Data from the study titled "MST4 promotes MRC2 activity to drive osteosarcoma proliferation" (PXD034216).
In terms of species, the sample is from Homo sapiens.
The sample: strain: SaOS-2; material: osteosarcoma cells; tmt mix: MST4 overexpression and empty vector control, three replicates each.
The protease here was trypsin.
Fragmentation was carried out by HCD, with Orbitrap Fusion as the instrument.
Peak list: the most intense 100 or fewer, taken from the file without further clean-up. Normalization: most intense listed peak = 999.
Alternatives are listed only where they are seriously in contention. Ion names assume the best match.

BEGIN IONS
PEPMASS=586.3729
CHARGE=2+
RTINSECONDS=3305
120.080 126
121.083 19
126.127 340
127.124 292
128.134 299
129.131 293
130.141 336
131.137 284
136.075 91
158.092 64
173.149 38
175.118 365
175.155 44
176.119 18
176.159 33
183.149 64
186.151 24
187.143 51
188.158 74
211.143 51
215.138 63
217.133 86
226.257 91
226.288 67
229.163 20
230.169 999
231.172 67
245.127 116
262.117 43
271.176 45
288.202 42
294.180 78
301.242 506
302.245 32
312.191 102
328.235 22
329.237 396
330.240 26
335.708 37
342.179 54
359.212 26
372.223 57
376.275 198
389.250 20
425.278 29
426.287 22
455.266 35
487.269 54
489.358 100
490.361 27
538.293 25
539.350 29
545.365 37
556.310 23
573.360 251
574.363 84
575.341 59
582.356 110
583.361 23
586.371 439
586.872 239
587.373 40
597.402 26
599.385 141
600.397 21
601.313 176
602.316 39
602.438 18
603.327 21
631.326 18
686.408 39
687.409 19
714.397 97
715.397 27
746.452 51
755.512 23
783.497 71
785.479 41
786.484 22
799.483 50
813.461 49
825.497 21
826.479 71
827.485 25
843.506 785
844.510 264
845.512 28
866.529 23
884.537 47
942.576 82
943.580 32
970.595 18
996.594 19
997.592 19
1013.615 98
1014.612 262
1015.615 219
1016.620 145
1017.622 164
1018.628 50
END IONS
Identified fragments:
175.118: y1
288.202: y2
389.250: y3
599.385: y5
746.452: y6
843.506: y7
329.237: b1
426.287: b2
573.360: b3
783.497: b5
884.537: b6
158.092: y1-NH3
271.176: y2-NH3
372.223: y3-NH3
582.356: y5-NH3
825.497: y7-H2O
826.479: y7-NH3
866.529: b6-H2O
301.242: a1
545.365: a3
586.371: p(2+)
183.149: internal-PL-CO
187.143: internal-LT-CO
211.143: internal-PL
215.138: internal-LT
217.133: internal-PF-CO
245.127: internal-PF
294.180: internal-PLT-H2O
312.191: internal-PLT
342.179: internal-PFP
455.266: internal-PFPL
556.310: internal-PFPLT
120.080: immonium F
230.169: whole tag
126.127: tag reporter
127.124: tag reporter
128.134: tag reporter
129.131: tag reporter
130.141: tag reporter
131.137: tag reporter
121.083: immonium F iso1
231.172: whole tag iso1
302.245: a1 iso1
330.240: b1 iso1
574.363: b3 iso1
583.361: y5-NH3 iso1
586.872: p(2+) iso1
587.373: p(2+) iso2
827.485: y7-NH3 iso1
844.510: y7 iso1
845.512: y7 iso2
Peptide call: [+229.1629]-VPFPLTLR (99%)
Modified residues: a TMT 6/10/11-plex tag on the N-terminus; Monoisotopic mass: 1170.7328 Da; Error: -1.3 ppm; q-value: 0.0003; Protein match: ER membrane protein complex subunit 3 (EMC3, Q9P0I2); Protein positions: 140-147; Observed mass: 1170.731 Da; Order not fixed by the main ion series: P4-L5